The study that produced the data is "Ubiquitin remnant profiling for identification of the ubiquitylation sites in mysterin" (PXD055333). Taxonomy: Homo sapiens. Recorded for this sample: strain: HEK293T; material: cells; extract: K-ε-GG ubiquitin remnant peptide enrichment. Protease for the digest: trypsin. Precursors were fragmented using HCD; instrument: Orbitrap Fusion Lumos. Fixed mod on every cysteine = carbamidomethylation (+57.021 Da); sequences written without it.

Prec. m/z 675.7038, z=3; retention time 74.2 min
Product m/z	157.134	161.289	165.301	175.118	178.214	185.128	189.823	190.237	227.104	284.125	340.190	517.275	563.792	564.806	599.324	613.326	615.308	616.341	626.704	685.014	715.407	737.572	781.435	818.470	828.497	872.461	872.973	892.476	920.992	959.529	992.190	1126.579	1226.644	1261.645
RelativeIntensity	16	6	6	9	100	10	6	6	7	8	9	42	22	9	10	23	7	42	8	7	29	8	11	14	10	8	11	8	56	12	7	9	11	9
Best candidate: IAPELYHK[+114.0429]MLVVGGIDR
Assignment confidence: 99%
Elemental formula: C91H149N25O25S; Mass error: +0.9 ppm; Matched intensity: 43%; Cleavages seen: 8 of 16; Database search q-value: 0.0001; Protein's organism: Homo sapiens; Observed mass: 2024.090 Da
Peak annotations:
ion	m/z
y1	175.118
y5	517.275
y6	616.341
y7	715.407
y8	828.497
y9	959.529
y14(2+)	872.461
y15(2+)	920.992
b2	185.128
a2	157.134
internal PE	227.104